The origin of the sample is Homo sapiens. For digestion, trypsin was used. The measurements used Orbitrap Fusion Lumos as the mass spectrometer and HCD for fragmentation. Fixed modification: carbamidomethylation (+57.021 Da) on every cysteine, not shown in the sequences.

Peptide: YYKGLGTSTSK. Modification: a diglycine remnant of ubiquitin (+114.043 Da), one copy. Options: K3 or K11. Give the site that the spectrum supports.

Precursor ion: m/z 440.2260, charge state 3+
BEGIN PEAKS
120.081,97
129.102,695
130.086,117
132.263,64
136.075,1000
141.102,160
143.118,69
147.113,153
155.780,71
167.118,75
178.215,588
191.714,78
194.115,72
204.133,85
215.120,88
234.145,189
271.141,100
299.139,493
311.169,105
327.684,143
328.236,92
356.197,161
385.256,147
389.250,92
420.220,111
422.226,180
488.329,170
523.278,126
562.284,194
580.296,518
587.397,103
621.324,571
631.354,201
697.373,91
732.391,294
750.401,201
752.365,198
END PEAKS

Take y2 at 234.145, y6 at 580.296 and y8 at 750.401: this evidence fits K3 and not K11. K3 is the modified position, so the peptide reads YYK(+114.04)GLGTSTSK.

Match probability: 0.99
Matched peaks:
y1-H2O: 129.102
y1-NH3: 130.086
immonium Y: 136.075
y1: 147.113
y2: 234.145
a2: 299.139
y4: 422.226
y5: 523.278
y6-H2O: 562.284
y6: 580.296
y8-H2O: 732.391
y8: 750.401